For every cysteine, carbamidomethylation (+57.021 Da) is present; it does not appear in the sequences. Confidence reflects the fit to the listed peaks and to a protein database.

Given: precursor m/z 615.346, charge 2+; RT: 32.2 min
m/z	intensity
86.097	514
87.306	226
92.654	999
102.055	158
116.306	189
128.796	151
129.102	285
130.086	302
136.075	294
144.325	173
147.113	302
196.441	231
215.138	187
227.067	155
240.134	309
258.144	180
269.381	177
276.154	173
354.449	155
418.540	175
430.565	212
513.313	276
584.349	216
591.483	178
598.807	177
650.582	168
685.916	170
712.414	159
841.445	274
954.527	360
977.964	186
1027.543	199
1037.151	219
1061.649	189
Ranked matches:
1. RAATLAQELEK - 99%
Modified residues: none | Formula: C52H92N16O18 | Theoretical neutral mass: 1228.6776 Da | Explained intensity: 38% | Bond coverage: 6 of 10 | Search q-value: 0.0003 | Order not fixed by the main ion series: R1-L5
Fragment annotation:
y1: 147.11
y2: 276.15
b5: 513.31
b6: 584.35
b7: 712.41
b8: 841.45
b9: 954.53
y1-18: 129.10
y1-17: 130.09
y2-18: 258.14
imm L/I: 86.10
imm E: 102.06

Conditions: Origin (species): Sparus aurata. Recorded for this sample: material: skin mucus; treatment: hypoxia. Cleaved with trypsin. The instrument in this experiment was Q Exactive.